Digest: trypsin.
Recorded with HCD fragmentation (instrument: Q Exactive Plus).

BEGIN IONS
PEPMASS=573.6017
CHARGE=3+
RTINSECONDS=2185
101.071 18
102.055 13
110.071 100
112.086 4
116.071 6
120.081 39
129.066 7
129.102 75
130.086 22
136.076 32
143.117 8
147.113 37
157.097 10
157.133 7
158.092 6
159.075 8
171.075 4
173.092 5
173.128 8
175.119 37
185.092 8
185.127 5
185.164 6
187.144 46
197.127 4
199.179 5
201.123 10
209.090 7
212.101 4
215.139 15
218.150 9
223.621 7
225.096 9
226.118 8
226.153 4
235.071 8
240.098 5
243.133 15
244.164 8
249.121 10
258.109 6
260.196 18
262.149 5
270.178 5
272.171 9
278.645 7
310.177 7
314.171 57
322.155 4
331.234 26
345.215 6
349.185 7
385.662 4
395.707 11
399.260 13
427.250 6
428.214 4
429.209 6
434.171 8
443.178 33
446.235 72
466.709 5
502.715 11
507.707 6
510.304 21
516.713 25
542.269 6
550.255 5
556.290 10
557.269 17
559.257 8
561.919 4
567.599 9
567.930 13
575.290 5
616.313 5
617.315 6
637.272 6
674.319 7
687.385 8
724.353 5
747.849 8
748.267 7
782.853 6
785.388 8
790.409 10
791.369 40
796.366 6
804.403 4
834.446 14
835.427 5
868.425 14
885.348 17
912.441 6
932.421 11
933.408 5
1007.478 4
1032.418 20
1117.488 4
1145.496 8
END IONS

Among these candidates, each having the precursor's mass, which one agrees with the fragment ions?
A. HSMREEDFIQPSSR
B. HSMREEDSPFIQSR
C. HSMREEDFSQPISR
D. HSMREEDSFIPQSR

A, sequence HSMREEDFIQPSSR.

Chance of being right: 0.99
Fragment matches:
mz,ion
101.071,immonium Q
102.055,immonium E
110.071,immonium H
112.086,immonium R-NH3
120.081,immonium F
157.097,int PS-CO
158.092,y(1)-NH3
175.119,y(1)
185.092,int PS
223.621,y(4)^2+
225.096,b(2)
226.118,int QP
262.149,y(2)
278.645,y(5)-H2O^2+
349.185,y(3)
385.662,b(6)^2+
429.209,y(4)-NH3
434.171,b(7)-H2O^2+
443.178,b(7)^2+
446.235,y(4)
507.707,b(8)-H2O^2+
516.713,b(8)^2+
556.290,y(5)-H2O
557.269,y(5)-NH3
567.599,parent-H2O^3+
567.930,parent-NH3^3+
637.272,b(10)^2+
687.385,y(6)
747.849,y(12)^2+
782.853,y(13)-NH3^2+
791.369,y(13)^2+
834.446,y(7)
885.348,b(7)
1032.418,b(8)
1145.496,b(9)